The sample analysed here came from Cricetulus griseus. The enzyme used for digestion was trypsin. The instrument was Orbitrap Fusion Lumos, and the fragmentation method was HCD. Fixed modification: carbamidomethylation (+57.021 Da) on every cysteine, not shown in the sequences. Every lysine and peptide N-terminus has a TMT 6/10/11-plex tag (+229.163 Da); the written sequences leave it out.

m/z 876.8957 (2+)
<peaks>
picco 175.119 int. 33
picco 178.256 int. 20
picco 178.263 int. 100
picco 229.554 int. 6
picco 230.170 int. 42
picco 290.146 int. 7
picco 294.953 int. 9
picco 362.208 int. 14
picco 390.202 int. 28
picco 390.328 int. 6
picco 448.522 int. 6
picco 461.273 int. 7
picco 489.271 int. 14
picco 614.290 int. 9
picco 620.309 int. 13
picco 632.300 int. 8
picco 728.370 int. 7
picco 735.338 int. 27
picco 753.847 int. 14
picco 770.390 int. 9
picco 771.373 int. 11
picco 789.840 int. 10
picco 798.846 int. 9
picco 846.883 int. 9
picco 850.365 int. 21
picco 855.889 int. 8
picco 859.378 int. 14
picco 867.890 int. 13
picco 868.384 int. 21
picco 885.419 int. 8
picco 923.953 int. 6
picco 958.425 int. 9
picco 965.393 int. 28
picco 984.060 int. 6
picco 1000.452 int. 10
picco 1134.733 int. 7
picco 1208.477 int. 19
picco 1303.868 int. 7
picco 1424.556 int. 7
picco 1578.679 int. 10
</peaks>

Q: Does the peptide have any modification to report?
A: No, nothing to report.

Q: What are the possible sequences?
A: CVMDDDNEVRDR (0.99)

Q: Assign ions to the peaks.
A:
mz,ion
175.119,y1
230.170,cleaved tag
290.146,y2
362.208,a1
390.202,b1
461.273,a2
489.271,b2
620.309,b3
735.338,b4
770.390,y6-H2O
771.373,y6-NH3
789.840,b11(2+)
850.365,b5
867.890,parent-H2O(2+)
868.384,parent-NH3(2+)
885.419,y7-H2O
965.393,b6
1000.452,y8-H2O
1208.477,b8
1578.679,b11